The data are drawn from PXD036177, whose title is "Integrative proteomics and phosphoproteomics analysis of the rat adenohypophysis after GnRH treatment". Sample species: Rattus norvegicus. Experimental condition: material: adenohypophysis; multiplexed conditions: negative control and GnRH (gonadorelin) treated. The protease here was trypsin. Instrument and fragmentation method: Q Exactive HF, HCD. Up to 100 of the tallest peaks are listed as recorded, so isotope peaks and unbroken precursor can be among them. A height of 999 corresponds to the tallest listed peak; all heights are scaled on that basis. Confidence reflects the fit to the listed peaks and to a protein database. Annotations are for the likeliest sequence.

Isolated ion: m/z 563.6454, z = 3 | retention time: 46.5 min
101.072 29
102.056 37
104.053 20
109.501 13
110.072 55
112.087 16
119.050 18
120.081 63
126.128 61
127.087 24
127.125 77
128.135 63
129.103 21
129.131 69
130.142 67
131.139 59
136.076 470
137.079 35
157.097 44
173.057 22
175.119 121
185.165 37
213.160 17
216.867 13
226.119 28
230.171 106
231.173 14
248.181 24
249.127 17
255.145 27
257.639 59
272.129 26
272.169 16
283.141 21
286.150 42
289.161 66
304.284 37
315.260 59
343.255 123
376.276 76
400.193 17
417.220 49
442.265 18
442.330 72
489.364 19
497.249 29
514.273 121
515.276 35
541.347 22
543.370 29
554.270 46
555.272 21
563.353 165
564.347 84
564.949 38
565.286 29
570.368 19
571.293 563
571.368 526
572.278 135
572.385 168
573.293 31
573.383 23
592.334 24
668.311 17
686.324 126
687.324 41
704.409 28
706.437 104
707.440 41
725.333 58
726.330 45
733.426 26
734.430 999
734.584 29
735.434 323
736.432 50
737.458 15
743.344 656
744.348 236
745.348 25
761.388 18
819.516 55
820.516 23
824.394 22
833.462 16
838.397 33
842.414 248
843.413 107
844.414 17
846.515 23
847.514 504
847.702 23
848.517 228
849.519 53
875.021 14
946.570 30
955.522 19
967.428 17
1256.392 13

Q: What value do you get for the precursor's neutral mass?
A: Neutral mass = 3 × (m/z − 1.00728) = 1687.914 Da.

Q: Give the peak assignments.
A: b4 734.430, y7 743.344, y5 571.293, b3 571.368, b5 847.514, imm(Y) 136.076, b4 13C 735.434, y8 842.414, y7 13C 744.348, b5 13C 848.517, y6 686.324, b1 343.255, y1 175.119, y4 514.273, y8 13C 843.413, tag ion 230.171, a4 706.437, tag reporter 127.125, b2 442.330, tag reporter 129.131, tag reporter 130.142, y2 289.161, tag reporter 128.135, tag reporter 126.128, y4++ 257.639, tag reporter 131.139, a1 315.260, y7-H2O 725.333, a5 819.516, b5 13C2 849.519, b4 13C2 736.432, y3 417.220, y5-NH3 554.270, y7-H2O 13C 726.330, internal VG 157.097, y5++ 286.150, a4 13C 707.440, y6 13C 687.324, imm(E) 102.056, internal LV-CO 185.165, y4 13C 515.276, imm(Y) 13C 137.079, b6 946.570, y4-NH3 497.249, imm(Q) 101.072, a3 543.370, internal PQ 226.119, y7 13C2 745.348, a5 13C 820.516, internal GD 173.057, y8-H2O 824.394, internal GPQ 283.141, internal VG-CO 129.103, y5-NH3 13C 555.272, y4-NH3++ 249.127, y8 13C2 844.414, y3-NH3 400.193, internal LV 213.160, y6-H2O 668.311, imm(R-NH3) 112.087, tag ion 13C 231.173

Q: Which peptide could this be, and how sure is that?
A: [TMT6plex]-IVEYLVGDGPQNR
Probability: 0.99

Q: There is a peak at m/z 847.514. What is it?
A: You are looking at b5 at m/z 847.514, which corresponds to the first 5 residues (IVEYL), charge 1+.

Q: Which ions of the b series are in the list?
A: b1, b2, b3, b4, b5 and b6.

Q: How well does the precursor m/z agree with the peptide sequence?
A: The computed m/z is 563.6438; the error is therefore +2.8 ppm.

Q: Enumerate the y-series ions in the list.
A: y1, y2, y3, y4, y5, y6, y7 and y8.